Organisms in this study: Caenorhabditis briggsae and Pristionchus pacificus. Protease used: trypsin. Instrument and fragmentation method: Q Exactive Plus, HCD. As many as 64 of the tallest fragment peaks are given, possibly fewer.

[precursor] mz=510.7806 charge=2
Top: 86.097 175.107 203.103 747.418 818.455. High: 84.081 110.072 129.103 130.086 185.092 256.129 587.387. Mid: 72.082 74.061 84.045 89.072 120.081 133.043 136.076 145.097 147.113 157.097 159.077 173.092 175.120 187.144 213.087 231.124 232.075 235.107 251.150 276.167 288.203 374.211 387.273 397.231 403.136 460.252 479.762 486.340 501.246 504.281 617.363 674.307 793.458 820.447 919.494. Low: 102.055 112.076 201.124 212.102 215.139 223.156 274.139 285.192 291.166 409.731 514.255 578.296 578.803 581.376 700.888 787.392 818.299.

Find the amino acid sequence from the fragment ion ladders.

At charge 2+, a precursor m/z of 510.7806 gives a neutral mass of 1019.547 Da.

The y series is read from the C-terminus and starts from water plus a proton (19.018):
y1 175.120: +156.102 = R
y2 288.203: +113.083 = L/I
y3 387.273: +99.070 = V
y4 486.340: +99.067 = V
y5 587.387: +101.047 = T
y6 747.418: +160.031 = C(+57.02)
y7 818.455: +71.037 = A
y8 919.494: +101.039 = T
Taking the last y ion from MH+ leaves 101.06 = T

We read the b series from the N-terminus, starting from a proton (1.007):
b2 203.103: +202.096 = maybe A + M, or T + T; order not shown
b3 274.139: +71.036 = A

Calculated mass 1019.543 Da; matched peptide TTAC(cam)TVVLR. Caveat: nothing in these steps tells L from I.

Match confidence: 0.99
Ions assigned: 72.082 Imm-V; 74.061 a1; 86.097 Imm-L/I; 133.043 Imm-C(cam); 145.097 int TA-28; 173.092 int TA; 175.107 a2; 175.120 y1; 185.092 b2-18; 201.124 int TV; 203.103 b2; 232.075 int AC(cam); 256.129 b3-18; 274.139 b3; 285.192 y5-18^2+; 288.203 y2; 374.211 y6^2+; 387.273 y3; 409.731 y7^2+; 460.252 y8^2+; 486.340 y4; 587.387 y5; 747.418 y6; 818.455 y7; 919.494 y8